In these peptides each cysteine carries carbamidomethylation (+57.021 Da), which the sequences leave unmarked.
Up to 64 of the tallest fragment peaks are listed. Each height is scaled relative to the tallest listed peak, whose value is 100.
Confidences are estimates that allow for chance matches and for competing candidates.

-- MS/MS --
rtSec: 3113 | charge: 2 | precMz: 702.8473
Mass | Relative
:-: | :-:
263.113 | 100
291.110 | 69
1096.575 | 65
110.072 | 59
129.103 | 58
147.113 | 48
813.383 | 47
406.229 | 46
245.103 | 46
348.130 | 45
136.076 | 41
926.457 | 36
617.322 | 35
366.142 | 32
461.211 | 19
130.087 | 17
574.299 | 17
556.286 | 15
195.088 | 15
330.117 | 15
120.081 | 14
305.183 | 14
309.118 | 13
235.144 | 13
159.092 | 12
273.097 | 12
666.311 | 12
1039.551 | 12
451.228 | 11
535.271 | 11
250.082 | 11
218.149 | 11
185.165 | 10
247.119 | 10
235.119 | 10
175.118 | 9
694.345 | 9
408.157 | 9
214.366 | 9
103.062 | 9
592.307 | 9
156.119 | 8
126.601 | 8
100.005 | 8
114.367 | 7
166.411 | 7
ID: (+42.01)-EHGLIFMETSAK [0.80]
Fragment matches: imm H = 110.072, imm F = 120.081, y1-18 = 129.103, y1-17 = 130.087, y1 = 147.113, internal HG = 195.088, y2 = 218.149, b2-18 = 291.110, y3 = 305.183, b2 = 309.118, b3-18 = 348.130, b3 = 366.142, y4 = 406.229, internal FME = 408.157, b4-18 = 461.211, y5 = 535.271, b5-18 = 574.299, b5 = 592.307, y11^2 = 617.322, y6 = 666.311, prec-17^2 = 694.345, y7 = 813.383, y8 = 926.457, y9 = 1039.551, y10 = 1096.575

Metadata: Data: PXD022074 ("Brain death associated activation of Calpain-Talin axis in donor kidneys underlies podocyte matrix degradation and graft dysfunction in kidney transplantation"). Biological source: Homo sapiens. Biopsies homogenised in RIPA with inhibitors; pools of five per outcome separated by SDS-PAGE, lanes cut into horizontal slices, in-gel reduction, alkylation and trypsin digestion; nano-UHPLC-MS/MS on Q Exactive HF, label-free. Conditions of this sample: run type: fraction series; material: kidney cortex biopsy, pooled; fraction: gel slice 20. Digested with trypsin. Measurements were performed with Q Exactive HF as the instrument.